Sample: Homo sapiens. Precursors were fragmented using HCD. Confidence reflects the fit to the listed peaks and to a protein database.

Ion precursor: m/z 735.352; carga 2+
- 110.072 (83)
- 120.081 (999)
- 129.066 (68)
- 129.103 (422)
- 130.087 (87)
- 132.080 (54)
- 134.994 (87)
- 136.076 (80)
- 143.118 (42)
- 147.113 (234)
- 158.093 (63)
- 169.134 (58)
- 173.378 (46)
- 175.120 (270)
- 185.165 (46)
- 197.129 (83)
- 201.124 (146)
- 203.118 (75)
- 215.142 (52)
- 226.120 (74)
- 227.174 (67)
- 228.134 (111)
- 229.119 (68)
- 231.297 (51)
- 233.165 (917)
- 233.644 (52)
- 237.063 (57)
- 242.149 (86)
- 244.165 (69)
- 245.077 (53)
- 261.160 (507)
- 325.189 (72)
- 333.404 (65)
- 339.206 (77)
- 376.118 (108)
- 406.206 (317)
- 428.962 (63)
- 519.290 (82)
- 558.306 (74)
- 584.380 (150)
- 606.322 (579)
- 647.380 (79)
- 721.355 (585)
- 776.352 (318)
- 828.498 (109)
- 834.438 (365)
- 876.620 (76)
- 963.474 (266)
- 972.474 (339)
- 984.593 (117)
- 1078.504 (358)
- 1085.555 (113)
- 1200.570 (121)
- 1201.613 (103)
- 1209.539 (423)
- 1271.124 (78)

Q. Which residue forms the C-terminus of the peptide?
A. Arginine, R.

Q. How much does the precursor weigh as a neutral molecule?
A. Computed: 1468.689 Da. Method: (m/z − 1.00728) × 2.

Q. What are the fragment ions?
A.
* 175.120 = y1
* 406.206 = y4
* 519.290 = y5
* 606.322 = y6
* 721.355 = y7
* 834.438 = y8
* 963.474 = y9
* 1078.504 = y10
* 1209.539 = y11
* 261.160 = b2
* 158.093 = y1-NH3
* 233.165 = a2
* 201.124 = int(SI)
* 229.119 = int(ID)
* 245.077 = int(DE)
* 376.118 = int(MDE)
* 120.081 = immonium F

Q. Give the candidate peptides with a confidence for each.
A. IFMDEIDSIGSSR - 0.99